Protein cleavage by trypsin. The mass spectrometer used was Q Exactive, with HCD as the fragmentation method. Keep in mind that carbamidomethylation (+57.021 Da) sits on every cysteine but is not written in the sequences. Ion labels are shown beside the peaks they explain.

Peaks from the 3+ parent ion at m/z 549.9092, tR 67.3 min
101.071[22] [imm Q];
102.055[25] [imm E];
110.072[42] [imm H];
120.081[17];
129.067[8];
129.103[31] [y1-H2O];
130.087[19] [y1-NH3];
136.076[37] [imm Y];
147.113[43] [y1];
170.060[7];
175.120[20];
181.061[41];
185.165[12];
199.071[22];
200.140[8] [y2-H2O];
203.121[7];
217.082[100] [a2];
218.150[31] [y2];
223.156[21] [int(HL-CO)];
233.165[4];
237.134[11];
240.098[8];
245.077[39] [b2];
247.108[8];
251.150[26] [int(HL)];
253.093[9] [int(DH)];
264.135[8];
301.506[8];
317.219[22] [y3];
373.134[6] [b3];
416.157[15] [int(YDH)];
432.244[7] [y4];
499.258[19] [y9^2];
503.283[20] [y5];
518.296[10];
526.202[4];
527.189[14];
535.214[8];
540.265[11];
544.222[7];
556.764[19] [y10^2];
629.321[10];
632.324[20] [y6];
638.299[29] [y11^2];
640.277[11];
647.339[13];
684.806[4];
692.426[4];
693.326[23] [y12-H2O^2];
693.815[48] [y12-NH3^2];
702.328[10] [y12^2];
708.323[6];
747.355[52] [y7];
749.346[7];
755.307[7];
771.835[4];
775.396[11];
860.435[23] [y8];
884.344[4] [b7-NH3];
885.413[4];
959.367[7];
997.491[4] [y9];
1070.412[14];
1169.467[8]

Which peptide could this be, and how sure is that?
  DEQYDHLDEADVAK (99%)

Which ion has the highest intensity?
For m/z 217.082, the assignment is a2: the first 2 residues (DE), charge 1+, minus CO.

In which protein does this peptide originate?
Heat shock 70 kDa protein 4 (HSPA4, A0A1D5PPF8, Gallus gallus), residues 720 to 733.